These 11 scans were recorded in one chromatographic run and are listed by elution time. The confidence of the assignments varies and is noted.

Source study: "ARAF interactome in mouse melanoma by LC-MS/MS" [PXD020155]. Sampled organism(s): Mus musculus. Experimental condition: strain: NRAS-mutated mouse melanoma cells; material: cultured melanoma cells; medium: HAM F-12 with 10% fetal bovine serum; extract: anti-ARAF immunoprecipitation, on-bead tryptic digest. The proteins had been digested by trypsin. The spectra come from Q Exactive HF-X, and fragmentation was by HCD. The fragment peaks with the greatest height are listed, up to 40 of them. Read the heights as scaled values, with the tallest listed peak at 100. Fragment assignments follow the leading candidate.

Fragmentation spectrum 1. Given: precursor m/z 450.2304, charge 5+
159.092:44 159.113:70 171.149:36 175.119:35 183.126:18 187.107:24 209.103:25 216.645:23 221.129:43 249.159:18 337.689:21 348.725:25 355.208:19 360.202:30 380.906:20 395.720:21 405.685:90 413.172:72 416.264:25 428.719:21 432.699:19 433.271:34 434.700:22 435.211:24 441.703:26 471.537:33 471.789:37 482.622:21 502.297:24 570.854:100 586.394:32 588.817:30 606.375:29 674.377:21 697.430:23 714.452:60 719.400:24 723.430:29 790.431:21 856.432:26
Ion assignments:
mz,ion
159.092,immonium W
360.202,y7^2
856.432,b7
719.400,y7
428.719,b7^2
790.431,y8
395.720,y8^2
355.208,y3
Suggested sequence: LNRQQTDMAVNWAGGLHHAK
Reliability: 60%
Alternative assignments: n/a

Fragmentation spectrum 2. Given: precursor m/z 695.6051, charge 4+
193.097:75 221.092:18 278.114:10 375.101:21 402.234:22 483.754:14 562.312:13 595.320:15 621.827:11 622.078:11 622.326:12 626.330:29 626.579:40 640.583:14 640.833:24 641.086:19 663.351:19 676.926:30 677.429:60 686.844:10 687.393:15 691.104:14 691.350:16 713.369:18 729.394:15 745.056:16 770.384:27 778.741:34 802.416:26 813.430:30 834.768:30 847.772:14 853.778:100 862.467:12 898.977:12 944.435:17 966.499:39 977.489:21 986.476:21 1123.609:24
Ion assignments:
mz,ion
853.778,y24^3
193.097,a2
626.579,y23^4 isotope
778.741,y21^3
834.768,y23^3
626.330,y23^4
802.416,y22^3
640.833,y24^4 isotope
402.234,y4
977.489,y10
641.086,y24^4 2nd isotope
221.092,b2
691.350,precursor-NH3^4
745.056,y20^3
691.104,precursor-H2O^4
640.583,y24^4
862.467,y9
278.114,b3
Suggested sequence: GYGPATQVRWLQETSKDSSGTKPASK
Reliability: 90%
Alternative assignments: n/a

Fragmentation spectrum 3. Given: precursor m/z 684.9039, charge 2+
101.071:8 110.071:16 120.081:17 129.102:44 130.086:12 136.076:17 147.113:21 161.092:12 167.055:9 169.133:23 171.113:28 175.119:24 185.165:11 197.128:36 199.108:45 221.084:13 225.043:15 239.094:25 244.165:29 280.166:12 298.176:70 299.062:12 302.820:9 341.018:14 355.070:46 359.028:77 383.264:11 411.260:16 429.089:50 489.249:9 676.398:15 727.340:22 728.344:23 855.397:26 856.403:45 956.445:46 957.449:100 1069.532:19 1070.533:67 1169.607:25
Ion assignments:
mz,ion
129.102,y1-H2O
244.165,y2
147.113,y1
676.398,precursor-NH3^2
130.086,y1-NH3
101.071,a1
Suggested sequence: QNTGVWLVKVPK
Reliability: 60%
Alternative assignments: n/a

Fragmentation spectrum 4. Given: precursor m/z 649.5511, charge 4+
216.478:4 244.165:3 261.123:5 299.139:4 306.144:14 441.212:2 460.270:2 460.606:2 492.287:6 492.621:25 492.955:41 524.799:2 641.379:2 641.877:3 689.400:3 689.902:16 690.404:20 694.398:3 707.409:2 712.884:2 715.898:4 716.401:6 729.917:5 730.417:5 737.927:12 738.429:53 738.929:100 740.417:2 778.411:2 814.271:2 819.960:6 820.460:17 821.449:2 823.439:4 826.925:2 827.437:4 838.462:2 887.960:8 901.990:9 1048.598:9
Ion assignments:
mz,ion
690.404,y5-NH3
1048.598,y8
712.884,y11^2
826.925,y13^2
838.462,y6
524.799,y8^2
778.411,y12^2
821.449,y6-NH3
814.271,b7
707.409,y5
Suggested sequence: NGHNEM(ox)DEPMFTQPLMYKQIR
Reliability: 90%
Alternative assignments: n/a

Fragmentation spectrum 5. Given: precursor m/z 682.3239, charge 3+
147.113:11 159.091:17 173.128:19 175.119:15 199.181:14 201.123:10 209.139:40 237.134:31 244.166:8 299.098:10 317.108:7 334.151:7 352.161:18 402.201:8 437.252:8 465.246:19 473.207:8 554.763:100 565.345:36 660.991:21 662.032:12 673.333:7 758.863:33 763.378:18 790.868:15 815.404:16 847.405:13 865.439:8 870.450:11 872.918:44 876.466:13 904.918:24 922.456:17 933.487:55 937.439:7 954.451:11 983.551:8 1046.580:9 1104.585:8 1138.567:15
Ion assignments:
mz,ion
554.763,y9^2
872.918,y15-CH4SO^2
209.139,a2
758.863,y13-CH4SO^2
237.134,b2
904.918,y15^2
660.991,precursor-CH4SO^3
465.246,b4
352.161,b3
922.456,y16-CH4SO^2
815.404,y14-CH4SO^2
790.868,y13^2
175.119,y1
847.405,y14^2
954.451,y16^2
437.252,a4
473.207,DIPM(ox) internal
937.439,b8
334.151,b3-H2O
Suggested sequence: HVDIPM(ox)LDPYREEMAGR
Reliability: 90%
Alternative assignments: n/a

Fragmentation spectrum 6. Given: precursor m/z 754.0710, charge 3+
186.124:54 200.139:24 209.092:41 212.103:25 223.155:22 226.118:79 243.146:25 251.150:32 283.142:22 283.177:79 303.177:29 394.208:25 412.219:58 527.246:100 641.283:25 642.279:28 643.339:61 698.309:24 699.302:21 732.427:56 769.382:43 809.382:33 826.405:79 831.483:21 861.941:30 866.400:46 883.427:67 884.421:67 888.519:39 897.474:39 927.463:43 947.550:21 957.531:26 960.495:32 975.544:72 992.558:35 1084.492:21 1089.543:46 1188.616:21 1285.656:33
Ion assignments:
mz,ion
975.544,b9
643.339,y11^2
732.427,b6
1089.543,y9
888.519,b8
1285.656,y11
960.495,y8
957.531,b9-H2O
1188.616,y10
831.483,b7
947.550,a9
Suggested sequence: MRIIAFVGSPVEDNEKDLVK
Reliability: 90%
Alternative assignments: n/a

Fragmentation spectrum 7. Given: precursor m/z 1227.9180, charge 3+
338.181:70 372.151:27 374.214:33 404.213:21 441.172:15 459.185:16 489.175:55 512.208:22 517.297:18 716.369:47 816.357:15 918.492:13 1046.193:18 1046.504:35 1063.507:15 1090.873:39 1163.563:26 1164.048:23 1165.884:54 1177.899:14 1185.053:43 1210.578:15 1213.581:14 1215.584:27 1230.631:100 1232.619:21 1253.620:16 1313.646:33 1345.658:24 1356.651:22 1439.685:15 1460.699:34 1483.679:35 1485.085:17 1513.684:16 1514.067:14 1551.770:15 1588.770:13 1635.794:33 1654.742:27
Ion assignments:
mz,ion
716.369,y8
1185.053,y25^2
1483.679,b29^2
374.214,y4
1313.646,b12
372.151,NEAG internal
1654.742,b33^2
1163.563,b22^2
1356.651,y15
1063.507,y23^2
1588.770,b32-NH3^2
Suggested sequence: ADLMDRLQAALDNEAGGRPAMEPGNGSLDLGGDAAGR
Reliability: 60%
Alternative assignments: n/a

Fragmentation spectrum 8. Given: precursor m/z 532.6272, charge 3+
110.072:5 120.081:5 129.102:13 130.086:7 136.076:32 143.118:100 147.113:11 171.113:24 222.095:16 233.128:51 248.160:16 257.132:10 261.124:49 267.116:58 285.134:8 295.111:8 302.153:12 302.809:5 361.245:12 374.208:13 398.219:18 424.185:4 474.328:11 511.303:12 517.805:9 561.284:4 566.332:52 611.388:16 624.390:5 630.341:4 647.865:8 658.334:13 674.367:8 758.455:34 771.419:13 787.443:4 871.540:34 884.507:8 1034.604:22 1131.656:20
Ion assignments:
mz,ion
143.118,a2
267.116,MY-CO internal
566.332,y9^2
233.128,YP-CO internal
261.124,YP internal
758.455,y6
871.540,y7
136.076,immonium Y
171.113,b2
1034.604,y8
1131.656,y9
398.219,IFH internal
611.388,y5
248.160,y2
658.334,PYIFH internal
374.208,PYI internal
771.419,PYIFHI internal
129.102,y1-H2O
361.245,y3
302.153,b3
511.303,IFHI internal
474.328,y4
147.113,y1
517.805,y8^2
295.111,MY internal
647.865,y10^2
285.134,FH internal
130.086,y1-NH3
110.072,immonium H
120.081,immonium F
561.284,YIFH internal
424.185,YPY internal
Suggested sequence: GLMYPYIFHILTK
Reliability: 99%
Alternative assignments: n/a

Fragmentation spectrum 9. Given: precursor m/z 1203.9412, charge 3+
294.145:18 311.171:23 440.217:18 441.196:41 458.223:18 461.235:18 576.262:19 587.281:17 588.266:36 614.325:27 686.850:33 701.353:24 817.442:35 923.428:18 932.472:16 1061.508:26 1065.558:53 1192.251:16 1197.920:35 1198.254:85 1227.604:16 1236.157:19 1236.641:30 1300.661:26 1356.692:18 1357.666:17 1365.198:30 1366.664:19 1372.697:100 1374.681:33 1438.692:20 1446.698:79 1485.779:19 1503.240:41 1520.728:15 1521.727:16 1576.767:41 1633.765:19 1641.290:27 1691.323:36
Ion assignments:
mz,ion
1372.697,y12
1198.254,precursor-NH3^3
1446.698,y25^2
1065.558,y18^2
441.196,b4-NH3
1503.240,y26^2
588.266,b5-NH3
1197.920,precursor-H2O^3
817.442,y7
686.850,y12^2
1365.198,y24^2
1300.661,y23^2
1061.508,y9
701.353,b6-NH3
311.171,b3-H2O
1485.779,y13
1236.157,y22^2
576.262,y5
461.235,y4
440.217,b4-H2O
458.223,b4
587.281,b5-H2O
932.472,y8
Suggested sequence: QTVEFLYEENGGIPRDLYLPTIEDIKDEANK
Reliability: 99%
Alternative assignments: n/a

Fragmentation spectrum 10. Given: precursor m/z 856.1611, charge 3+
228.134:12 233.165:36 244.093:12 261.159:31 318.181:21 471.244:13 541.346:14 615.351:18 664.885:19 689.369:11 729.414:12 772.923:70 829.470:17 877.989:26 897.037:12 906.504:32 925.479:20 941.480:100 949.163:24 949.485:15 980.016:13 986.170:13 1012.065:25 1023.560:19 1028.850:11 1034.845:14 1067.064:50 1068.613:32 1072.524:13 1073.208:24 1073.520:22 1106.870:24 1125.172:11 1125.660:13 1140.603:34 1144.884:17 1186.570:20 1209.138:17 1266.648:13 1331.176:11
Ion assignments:
mz,ion
1068.613,y19^2
1012.065,y18^2
318.181,b3
541.346,y5
897.037,y16^2
Suggested sequence: GLFIIDDKGILRQITINDLPVGR
Reliability: 60%
Alternative assignments: n/a

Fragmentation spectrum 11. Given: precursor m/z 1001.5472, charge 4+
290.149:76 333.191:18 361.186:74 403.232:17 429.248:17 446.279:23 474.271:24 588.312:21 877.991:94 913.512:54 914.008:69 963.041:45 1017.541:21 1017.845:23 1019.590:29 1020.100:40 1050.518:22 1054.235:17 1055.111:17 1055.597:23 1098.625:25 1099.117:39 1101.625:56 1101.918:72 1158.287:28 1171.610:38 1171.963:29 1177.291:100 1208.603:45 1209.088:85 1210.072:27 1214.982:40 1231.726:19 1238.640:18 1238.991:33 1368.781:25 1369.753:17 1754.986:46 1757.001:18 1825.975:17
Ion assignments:
mz,ion
1177.291,y35^3
877.991,y16^2
290.149,b3
361.186,b4
914.008,y17^2 isotope
913.512,y17^2
1754.986,y16
963.041,y18^2
1214.982,y36^3
1020.100,y19^2 isotope
1099.117,y21^2 isotope
1019.590,y19^2
1158.287,y34^3
1368.781,y12
1098.625,y21^2
474.271,b5
588.312,b7
1231.726,y11
333.191,a4
1055.111,y20^2
403.232,AFAL internal
Suggested sequence: AAFALGGLGSGFASTKEELSALVAPAFAHTSQVLIDKSLK
Reliability: 90%
Alternative assignments: n/a